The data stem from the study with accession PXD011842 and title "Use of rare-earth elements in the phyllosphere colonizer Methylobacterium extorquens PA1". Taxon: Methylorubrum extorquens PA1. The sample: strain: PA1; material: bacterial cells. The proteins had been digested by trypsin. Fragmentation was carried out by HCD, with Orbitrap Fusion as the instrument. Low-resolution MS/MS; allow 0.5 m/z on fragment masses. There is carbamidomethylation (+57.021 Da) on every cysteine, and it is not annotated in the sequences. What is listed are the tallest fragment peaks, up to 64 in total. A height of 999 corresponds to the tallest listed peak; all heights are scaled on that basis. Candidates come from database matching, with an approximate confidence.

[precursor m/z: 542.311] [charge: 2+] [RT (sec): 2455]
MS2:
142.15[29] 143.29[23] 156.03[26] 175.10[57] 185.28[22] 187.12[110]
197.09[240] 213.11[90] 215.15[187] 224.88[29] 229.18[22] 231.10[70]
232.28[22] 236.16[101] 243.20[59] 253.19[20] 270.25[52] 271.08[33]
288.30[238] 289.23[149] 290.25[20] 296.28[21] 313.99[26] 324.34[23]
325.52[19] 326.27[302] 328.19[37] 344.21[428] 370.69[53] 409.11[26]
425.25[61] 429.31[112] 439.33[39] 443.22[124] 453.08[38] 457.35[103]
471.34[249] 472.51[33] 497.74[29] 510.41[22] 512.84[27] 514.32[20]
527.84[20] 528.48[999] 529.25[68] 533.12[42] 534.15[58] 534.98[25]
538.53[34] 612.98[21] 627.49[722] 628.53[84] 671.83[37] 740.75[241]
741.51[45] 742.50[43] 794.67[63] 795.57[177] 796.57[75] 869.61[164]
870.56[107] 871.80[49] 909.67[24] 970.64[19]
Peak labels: y1+ +R at 175.10, y5+ at 471.34, y5++ at 236.16, y6+ +G at 528.48, y7+ +V at 627.49, y8+ +I at 740.75, y9+ +E at 869.61, y10+ +T at 970.64, b2+ +LT at 215.15, b3+ +E at 344.21, b4+ +I at 457.35, b10+ at 909.67, y6-H2O+ at 510.41, b2-H2O+ at 197.09, b3-H2O+ at 326.27, b4-H2O+ at 439.33, b5-H2O+ at 538.53, a2+ at 187.12, a4+ at 429.31, y5+ isotope at 472.51, y7+ isotope at 628.53, y9+ isotope at 870.56
Proposed peptide: LTEIVGPAAGR, probability 0.99
Mods: none
Molecular formula: C47H82N14O15
Monoisotopic mass: 1082.6084 Da
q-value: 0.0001
From protein: Argininosuccinate lyase (argH, A9W714)
Protein's organism: Methylorubrum extorquens
Measured neutral mass: 1082.607 Da
Stretches of unproven order: P7-G10